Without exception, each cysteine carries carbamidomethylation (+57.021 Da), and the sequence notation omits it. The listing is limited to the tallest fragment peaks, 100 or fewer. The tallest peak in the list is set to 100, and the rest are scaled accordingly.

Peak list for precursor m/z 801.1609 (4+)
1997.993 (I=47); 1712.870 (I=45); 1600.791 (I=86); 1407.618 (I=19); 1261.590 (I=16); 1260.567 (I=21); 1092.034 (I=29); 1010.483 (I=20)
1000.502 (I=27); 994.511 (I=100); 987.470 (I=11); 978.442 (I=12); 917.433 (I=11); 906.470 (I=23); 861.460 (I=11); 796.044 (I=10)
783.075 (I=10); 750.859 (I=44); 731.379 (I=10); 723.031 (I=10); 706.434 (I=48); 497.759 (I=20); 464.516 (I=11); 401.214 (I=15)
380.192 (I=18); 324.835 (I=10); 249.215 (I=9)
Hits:
#1 AVFTVETISAGQGEVLVYVEDPAGHREEAK (prob. 60%)
Measured neutral mass: 3200.614 Da
Annotated peaks:
401.214 → b_4-H2O
497.759 → y_9++
750.859 → y_13++
861.460 → b_8
906.470 → y_16++
994.511 → y_9
1092.034 → y_20++
1712.870 → y_15
1997.993 → y_18

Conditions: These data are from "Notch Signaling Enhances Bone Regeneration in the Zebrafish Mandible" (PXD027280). Biological source: Danio rerio. Sample details: material: regenerating mandible tissue. Proteins were digested with trypsin. Mass spectrometer used: Q Exactive HF. Fragment m/z values are singly charged equivalents where a charge could be assigned, and as recorded otherwise.